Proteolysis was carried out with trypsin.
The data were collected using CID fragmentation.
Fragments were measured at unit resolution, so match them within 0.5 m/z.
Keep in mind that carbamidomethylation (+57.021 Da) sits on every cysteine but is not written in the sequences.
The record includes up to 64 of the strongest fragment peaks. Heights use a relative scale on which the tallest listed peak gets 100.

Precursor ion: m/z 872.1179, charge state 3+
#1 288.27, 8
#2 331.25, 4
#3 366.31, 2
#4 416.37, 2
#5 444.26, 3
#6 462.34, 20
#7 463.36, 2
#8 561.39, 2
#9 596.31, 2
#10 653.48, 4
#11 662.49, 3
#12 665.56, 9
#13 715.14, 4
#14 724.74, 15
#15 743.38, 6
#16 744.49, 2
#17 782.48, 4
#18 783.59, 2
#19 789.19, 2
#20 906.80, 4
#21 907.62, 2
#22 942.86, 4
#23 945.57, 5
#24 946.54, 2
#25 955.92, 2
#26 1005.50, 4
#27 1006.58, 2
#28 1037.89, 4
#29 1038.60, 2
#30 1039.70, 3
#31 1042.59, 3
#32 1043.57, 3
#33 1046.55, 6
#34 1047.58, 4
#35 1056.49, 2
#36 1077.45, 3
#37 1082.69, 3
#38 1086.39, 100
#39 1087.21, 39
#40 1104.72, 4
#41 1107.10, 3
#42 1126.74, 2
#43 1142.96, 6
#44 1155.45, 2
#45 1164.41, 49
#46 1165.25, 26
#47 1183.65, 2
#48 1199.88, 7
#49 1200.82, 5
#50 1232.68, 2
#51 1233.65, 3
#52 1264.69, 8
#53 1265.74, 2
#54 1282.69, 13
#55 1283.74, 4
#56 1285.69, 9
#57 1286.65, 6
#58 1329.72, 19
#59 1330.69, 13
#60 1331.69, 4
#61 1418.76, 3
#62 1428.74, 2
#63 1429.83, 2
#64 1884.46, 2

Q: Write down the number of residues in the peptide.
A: 22 amino acid residues.

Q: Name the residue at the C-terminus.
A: Arginine, R.

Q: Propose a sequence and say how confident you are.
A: SENLPYVVHFVPSVTYEHIDLR (0.99)

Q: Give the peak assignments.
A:
288.27 → y2
331.25 → b3
444.26 → b4
653.48 → y5
665.56 → y11^2
715.14 → y12^2
724.74 → y18^3
782.48 → y6
783.59 → y6+i
906.80 → y15^2
945.57 → y7
946.54 → y7+i
1039.70 → b9
1046.55 → y8
1047.58 → y8+i
1086.39 → y18^2
1164.41 → b20^2
1199.88 → y20^2
1232.68 → y10
1285.69 → b11
1286.65 → b11+i
1329.72 → y11
1330.69 → y11+i
1428.74 → y12
1429.83 → y12+i